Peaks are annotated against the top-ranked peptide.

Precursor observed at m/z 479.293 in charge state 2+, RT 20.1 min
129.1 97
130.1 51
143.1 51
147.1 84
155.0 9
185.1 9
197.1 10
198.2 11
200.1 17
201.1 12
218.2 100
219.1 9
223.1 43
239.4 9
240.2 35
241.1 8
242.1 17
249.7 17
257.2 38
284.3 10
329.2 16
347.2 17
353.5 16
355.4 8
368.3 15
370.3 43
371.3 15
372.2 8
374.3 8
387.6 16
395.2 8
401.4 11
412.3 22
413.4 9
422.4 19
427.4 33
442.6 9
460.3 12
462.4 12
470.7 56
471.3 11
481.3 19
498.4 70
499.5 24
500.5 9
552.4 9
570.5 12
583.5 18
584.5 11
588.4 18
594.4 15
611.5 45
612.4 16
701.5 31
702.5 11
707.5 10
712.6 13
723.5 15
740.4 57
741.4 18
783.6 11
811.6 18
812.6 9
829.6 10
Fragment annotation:
218.2: y2
129.1: y1-H2O
147.1: y1
498.4: b4
740.4: b6
470.7: p-H2O^2+
611.5: b5
370.3: b3
257.2: b2
240.2: b2-NH3
701.5: y6
499.5: b4 13C
481.3: b4-NH3
422.4: y7^2+
741.4: b6 13C
588.4: y5
811.6: b7
347.2: y3
612.4: b5 13C
371.3: b3 13C
594.4: b5-NH3
460.3: y4
702.5: y6 13C
812.6: b7 13C
Top hit: NK[+14.0157]IQLEAK
Estimated confidence: fairly confident
Modifications: methylation on K2 | Molecular formula: C42H76N12O13 | Calculated monoisotopic mass: 956.5655 Da | Bond coverage: 7 of 7 | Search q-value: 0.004 | Measured neutral mass: 956.571 Da | Residues the ladder does not order: none

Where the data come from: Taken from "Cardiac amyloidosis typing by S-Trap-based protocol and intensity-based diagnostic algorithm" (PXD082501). Sample: Homo sapiens. The sample: material: endomyocardial biopsy, amyloid-rich microdissected area; clinical group: cardiac amyloidosis; extract: S-Trap tryptic digest. Protein digestion was performed with trypsin. Recorded with HCD fragmentation (instrument: Orbitrap Fusion). Expect fragment mass errors of up to 0.5 m/z.